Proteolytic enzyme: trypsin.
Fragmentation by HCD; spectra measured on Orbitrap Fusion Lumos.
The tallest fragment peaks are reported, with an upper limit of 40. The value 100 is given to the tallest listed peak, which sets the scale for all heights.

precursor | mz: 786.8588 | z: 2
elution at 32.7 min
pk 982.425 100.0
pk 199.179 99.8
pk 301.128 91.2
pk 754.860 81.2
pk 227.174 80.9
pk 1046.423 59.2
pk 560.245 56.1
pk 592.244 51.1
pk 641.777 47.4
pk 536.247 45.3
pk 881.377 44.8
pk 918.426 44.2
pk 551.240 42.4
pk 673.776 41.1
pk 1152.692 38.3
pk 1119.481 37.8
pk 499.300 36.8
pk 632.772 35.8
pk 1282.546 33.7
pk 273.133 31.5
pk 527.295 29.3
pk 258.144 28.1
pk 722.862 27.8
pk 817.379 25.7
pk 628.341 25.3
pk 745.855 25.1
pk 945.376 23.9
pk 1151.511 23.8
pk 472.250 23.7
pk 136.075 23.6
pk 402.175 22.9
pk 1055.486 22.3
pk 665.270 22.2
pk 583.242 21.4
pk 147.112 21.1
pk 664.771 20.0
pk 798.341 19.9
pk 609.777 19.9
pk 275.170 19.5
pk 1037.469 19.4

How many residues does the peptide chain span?
The peptide is 12 residues long.

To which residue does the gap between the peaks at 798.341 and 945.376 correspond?
The gap amounts to 147.035; the matching residue is methionine (M) with oxidation at residue mass 147.035.

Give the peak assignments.
y1	147.112
y2	275.170
y4	536.247
y6	798.341
y7	945.376
y8	1046.423
y9++	592.244
y10++	673.776
b2	227.174
b4	527.295
b5	628.341
b8	1037.469
b9	1151.511
y2-NH3	258.144
y4-CH4SO	472.250
y7-CH4SO	881.377
y8-CH4SO	982.425
y9-CH4SO	1119.481
y9-CH4SO++	560.245
y9-H2O++	583.242
y10-CH4SO	1282.546
y10-CH4SO++	641.777
y10-H2O++	664.771
a2	199.179
a4	499.300
parent-CH4SO++	754.860
int(YH-CO)	273.133
int(YH)	301.128
int(YHT)	402.175
imm Y	136.075
y10-H2O++ isotope	665.270

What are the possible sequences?
IIYHTM[Oxidation]FDNM[Oxidation]QK
P(correct): 0.99

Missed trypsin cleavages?
No site was missed.

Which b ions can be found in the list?
b2, b4, b5, b8 and b9.

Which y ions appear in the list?
y1, y2, y4, y6, y7, y8, y9 and y10.